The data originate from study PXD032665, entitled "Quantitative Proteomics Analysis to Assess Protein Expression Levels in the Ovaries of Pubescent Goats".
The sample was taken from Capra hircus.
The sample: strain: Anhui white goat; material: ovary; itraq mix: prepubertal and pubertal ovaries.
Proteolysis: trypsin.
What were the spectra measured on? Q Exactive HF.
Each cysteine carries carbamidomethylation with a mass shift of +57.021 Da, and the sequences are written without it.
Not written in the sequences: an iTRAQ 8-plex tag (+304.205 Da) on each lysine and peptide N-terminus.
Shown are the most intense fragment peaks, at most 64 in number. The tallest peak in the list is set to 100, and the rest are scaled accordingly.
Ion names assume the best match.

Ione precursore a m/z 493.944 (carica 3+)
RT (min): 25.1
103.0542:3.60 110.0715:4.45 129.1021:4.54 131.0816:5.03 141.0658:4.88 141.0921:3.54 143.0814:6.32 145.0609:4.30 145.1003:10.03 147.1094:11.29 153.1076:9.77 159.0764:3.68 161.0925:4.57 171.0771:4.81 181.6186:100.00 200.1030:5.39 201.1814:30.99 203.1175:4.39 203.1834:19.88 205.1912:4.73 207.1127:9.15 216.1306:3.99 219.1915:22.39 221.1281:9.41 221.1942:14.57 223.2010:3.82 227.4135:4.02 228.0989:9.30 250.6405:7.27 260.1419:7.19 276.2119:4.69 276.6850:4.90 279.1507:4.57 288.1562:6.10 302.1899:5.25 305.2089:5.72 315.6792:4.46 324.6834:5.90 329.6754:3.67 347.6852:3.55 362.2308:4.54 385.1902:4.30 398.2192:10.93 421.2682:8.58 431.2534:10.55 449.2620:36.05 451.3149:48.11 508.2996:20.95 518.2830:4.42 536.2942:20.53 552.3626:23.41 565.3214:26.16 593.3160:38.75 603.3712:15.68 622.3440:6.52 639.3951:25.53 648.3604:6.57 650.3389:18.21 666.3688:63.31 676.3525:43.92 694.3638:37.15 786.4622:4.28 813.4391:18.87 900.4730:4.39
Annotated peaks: 276.6850 is y2^2, 305.2089 is cleaved tag, 362.2308 is b1, 421.2682 is a2, 431.2534 is b2-H2O, 449.2620 is b2, 451.3149 is y1, 508.2996 is a3, 518.2830 is b3-H2O, 536.2942 is b3, 552.3626 is y2, 666.3688 is a5, 676.3525 is b5-H2O, 694.3638 is b5, 786.4622 is y4
Suggested sequence: GSSSASFTK
P(correct): 0.95
Lower-ranked matches: -
Chemical formula: C50[13C]14H106N16[15N]2O21 | Share of listed intensity explained: 38% | Bonds covered: 6 of 8 | Order not fixed by the main ion series: S4-A5, S6-F7